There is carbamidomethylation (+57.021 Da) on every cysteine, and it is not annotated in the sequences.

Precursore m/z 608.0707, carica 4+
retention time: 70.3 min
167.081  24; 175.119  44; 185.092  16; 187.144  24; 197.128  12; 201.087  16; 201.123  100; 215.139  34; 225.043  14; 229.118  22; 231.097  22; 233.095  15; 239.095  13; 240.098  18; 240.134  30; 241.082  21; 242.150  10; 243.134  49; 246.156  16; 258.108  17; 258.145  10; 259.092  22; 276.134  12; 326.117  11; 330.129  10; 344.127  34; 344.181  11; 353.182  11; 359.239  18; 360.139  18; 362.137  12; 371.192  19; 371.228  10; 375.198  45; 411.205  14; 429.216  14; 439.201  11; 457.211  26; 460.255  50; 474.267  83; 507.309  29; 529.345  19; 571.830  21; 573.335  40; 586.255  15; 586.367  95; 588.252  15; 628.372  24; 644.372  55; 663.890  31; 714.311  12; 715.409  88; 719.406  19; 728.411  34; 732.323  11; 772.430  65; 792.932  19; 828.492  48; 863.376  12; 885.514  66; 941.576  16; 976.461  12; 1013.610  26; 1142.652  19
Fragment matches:
m/z 175.119: y1
m/z 375.198: y3
m/z 474.267: y4
m/z 573.335: y5
m/z 644.372: y6
m/z 772.430: y7
m/z 885.514: y8
m/z 1013.610: y9
m/z 507.309: y9^2+
m/z 1142.652: y10
m/z 571.830: y10^2+
m/z 628.372: y11^2+
m/z 663.890: y12^2+
m/z 728.411: y13^2+
m/z 792.932: y14^2+
m/z 362.137: b3
m/z 732.323: b6
m/z 719.406: y13-H2O^2+
m/z 344.127: b3-H2O
m/z 457.211: b4-H2O
m/z 586.255: b5-H2O
m/z 714.311: b6-H2O
m/z 233.095: a2
m/z 187.144: internal-TL-CO
m/z 197.128: internal-TL-H2O
m/z 201.087: internal-EA
m/z 215.139: internal-TL
m/z 231.097: internal-EE-CO
m/z 240.098: internal-EQ-H2O
m/z 240.134: internal-EK-H2O
m/z 241.082: internal-EE-H2O
m/z 242.150: internal-QL
m/z 243.134: internal-LE
m/z 258.108: internal-EQ
m/z 258.145: internal-EK
m/z 259.092: internal-EE
m/z 330.129: internal-EEA
m/z 344.181: internal-TLE
m/z 353.182: internal-LEQ-H2O
m/z 371.192: internal-LEQ
m/z 371.228: internal-LEK
Best match: EMTLEQLEEALEKLQAVVAER
Assignment confidence: confident
Also possible: nothing close
Chemical formula: C104H177N27O37S | Monoisotopic mass: 2428.2519 Da | Precursor mass error: +0.7 ppm | Matched intensity: 62% | Bonds covered: 15 of 20 | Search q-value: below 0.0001 | Protein: DNA-binding protein (VSAL_I2145, B6EIG2) | Residues: 23-43 | Organism: Aliivibrio salmonicida | Precursor neutral mass: 2428.254 Da

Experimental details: The sample was taken from Aliivibrio salmonicida LFI1238. The sample: strain: LFI1238; medium: minimal medium with 1% beta-chitin as sole carbon source; time: mid-exponential phase. Protease: trypsin. The measurements used Q Exactive as the mass spectrometer and HCD for fragmentation.